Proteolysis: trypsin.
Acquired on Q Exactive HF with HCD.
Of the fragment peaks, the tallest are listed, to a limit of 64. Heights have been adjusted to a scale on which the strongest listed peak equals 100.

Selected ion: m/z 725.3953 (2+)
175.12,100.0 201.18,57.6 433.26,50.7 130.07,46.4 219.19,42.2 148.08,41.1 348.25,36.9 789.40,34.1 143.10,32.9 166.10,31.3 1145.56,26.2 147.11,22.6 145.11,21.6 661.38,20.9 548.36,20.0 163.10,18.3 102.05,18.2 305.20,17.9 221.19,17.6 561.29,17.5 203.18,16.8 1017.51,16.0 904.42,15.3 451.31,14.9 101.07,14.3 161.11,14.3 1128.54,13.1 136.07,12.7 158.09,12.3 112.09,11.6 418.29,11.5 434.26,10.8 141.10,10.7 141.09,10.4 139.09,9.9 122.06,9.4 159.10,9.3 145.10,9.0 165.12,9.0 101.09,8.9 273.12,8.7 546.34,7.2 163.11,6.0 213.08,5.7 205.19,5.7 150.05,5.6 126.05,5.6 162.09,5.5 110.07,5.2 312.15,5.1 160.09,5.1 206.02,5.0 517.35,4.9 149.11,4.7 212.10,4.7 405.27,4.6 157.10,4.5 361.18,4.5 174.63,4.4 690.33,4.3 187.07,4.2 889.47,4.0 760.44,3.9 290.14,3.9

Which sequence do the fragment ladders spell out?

The precursor sits at m/z 725.3953 with charge 2+, so the neutral mass is 1448.776 Da.

Stepping through the y ions from the C-terminus, beginning from water plus a proton (19.018):
y1 175.12: +156.10 = R
y2 290.14: +115.02 = D
y3 361.18: +71.04 = A
y5 561.29: +200.11 = perhaps L/I + S, or T + V (order unknown)
y6 690.33: +129.04 = E
y7 789.40: +99.07 = V
y8 904.42: +115.02 = D
y9 1017.51: +113.09 = L/I
The whole peptide (MH+) lies 432.27 above the last y ion, matching Q with the terminal +304.21

The b ions, taken from the N-terminus, build up from a proton (1.007):
b1 433.26: +432.25 = Q with the terminal +304.21
b3 661.38: +228.12 = perhaps D + L/I, or E + V (order unknown)
b4 760.44: +99.06 = V

These singly charged ions give only part of the sequence: (itraq8)-QLDVE[gap 200.11]ADR. L is written for L/I.

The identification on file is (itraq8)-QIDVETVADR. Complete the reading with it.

200.11 = TV (calculated 200.116)
The whole peptide comes to 1448.778 Da, against 1448.776 measured.

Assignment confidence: secure
Assignments: y1 at 175.12, b1 at 433.26, y7 at 789.40, b3 at 661.38, E immonium at 102.05, y5 at 561.29, y9 at 1017.51, y8 at 904.42, Q immonium at 101.07, y1-NH3 at 158.09, R-NH3 immonium at 112.09, y2-NH3 at 273.12, a1 at 405.27, y3 at 361.18, y6 at 690.33, b4 at 760.44, y2 at 290.14